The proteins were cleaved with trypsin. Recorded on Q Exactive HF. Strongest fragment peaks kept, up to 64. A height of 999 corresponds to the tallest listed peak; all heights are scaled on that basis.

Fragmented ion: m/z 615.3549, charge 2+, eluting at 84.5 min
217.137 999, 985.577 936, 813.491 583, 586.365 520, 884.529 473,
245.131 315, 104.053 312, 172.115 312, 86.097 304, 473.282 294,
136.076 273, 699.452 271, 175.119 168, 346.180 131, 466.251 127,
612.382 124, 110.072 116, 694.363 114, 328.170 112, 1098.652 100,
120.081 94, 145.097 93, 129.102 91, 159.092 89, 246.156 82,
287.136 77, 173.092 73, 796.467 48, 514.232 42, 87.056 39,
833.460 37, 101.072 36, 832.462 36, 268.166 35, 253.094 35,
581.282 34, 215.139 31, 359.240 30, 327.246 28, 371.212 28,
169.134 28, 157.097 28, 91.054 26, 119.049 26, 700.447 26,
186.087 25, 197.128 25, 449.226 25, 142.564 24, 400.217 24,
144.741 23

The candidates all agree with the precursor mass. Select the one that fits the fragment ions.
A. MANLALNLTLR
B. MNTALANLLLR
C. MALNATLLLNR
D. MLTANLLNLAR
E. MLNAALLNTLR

Answer: D, MLTANLLNLAR. b and y ions matched to peaks: 2 for A, 3 for B, 2 for C, 12 for D and 4 for E.

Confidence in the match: high
Identified fragments: y1 175.119; y2 246.156; y3 359.240; y4 473.282; y5 586.365; y6 699.452; y7 813.491; y8 884.529; y9 985.577; y10 1098.652; b2 245.131; b3 346.180; y7-NH3 796.467; b3-H2O 328.170; b5-NH3 514.232; a2 217.137; internal TA-CO 145.097; internal TA 173.092; internal AN 186.087; internal LT-H2O 197.128; internal LT 215.139; internal TAN 287.136; internal LTAN 400.217; imm. L/I 86.097; imm. N 87.056; imm. M 104.053